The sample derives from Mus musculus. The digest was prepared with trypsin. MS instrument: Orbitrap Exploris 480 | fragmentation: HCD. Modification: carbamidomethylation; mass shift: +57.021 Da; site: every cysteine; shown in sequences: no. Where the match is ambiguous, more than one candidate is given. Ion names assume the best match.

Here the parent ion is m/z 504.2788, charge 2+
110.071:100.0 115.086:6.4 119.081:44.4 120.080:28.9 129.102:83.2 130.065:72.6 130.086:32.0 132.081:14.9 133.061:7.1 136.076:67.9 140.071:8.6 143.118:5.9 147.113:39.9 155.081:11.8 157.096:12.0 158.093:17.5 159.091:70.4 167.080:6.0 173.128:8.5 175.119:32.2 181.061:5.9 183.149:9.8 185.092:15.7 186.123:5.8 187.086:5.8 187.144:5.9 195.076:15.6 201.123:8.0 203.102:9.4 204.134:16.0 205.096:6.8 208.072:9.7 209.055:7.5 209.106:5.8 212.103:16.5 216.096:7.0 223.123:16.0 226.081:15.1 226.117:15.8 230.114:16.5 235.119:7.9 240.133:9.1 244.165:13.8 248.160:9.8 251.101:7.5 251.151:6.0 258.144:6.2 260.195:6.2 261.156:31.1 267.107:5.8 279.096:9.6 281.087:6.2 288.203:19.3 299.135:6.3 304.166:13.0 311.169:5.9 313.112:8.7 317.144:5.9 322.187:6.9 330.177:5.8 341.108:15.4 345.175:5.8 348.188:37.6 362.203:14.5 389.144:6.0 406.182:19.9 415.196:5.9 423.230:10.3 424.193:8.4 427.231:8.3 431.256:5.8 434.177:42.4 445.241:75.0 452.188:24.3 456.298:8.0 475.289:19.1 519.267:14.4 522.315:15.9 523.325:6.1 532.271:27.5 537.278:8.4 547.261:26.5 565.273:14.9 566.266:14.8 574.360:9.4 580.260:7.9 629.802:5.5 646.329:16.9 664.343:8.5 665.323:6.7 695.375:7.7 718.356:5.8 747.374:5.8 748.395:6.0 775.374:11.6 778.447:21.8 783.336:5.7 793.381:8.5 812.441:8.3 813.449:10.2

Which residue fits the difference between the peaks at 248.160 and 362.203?
Gap: 114.043 | Match: asparagine (N) | Residue mass: 114.043

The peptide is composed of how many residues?
Length: 9 residues.

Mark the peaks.
  147.113 y1
  248.160 y2
  362.203 y3
  475.289 y4
  574.360 y5
  778.447 y7
  230.114 b2
  129.102 y1-18
  130.086 y1-17
  345.175 y3-17
  445.241 y8-17^2+
  212.103 b2-18
  120.080 imm(F)

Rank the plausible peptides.
TQGFVLNTK
Reliability: near certain, 99%
Probable co-eluting peptide: ENAHIVEWSPSGGK (3+), giving y2 204.134, y3 261.156, y4 348.188, b4 452.188, y6 532.271, b5 565.273, b6 664.343, y7 718.356, b7 793.381